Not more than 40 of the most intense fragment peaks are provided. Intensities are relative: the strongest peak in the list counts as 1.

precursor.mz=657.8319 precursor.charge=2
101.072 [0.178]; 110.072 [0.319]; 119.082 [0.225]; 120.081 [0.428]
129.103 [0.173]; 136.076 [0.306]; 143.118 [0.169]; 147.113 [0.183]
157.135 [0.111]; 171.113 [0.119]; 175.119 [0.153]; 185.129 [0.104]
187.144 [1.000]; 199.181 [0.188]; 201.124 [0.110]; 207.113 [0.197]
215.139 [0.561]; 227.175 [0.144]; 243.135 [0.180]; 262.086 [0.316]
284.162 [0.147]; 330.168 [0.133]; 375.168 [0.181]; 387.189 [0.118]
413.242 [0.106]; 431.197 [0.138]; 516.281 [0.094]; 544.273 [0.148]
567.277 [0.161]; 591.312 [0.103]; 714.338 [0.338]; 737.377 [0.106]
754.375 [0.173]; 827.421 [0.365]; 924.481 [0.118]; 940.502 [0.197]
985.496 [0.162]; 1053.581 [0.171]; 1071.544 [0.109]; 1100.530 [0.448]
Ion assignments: 147.113: y1 +K; 567.277: y4 +YQE; 714.338: y5 +F; 827.421: y6 +L; 985.496: y8 +SA; 1100.530: y9 +D; 215.139: b2 +TL; 330.168: b3 +D; 129.103: y1-18; 387.189: y3-17; 187.144: a2; 157.135: internal AL-28; 185.129: internal AL; 101.072: immonium Q; 120.081: immonium F; 136.076: immonium Y
Candidate peptides:
  TLDSALFYQEK: confident
Calculated monoisotopic mass: 1313.6503 Da | Matched intensity: 55% | Bond coverage: 6 of 10 | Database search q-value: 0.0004 | From protein: Ubiquitin carboxyl-terminal hydrolase 24 (USP24, A0A8V0ZQ83) | Protein's organism: Gallus gallus | Precursor neutral mass: 1313.649 Da | Order not shown by the fragments: T1-L2, S4-A5, Y8-E10

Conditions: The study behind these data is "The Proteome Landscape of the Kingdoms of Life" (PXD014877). Conditions of this sample: organism: Gallus gallus; fraction: high-pH fraction 7. Proteins were proteolysed with trypsin. Fragmentation was carried out by HCD, with Q Exactive as the instrument.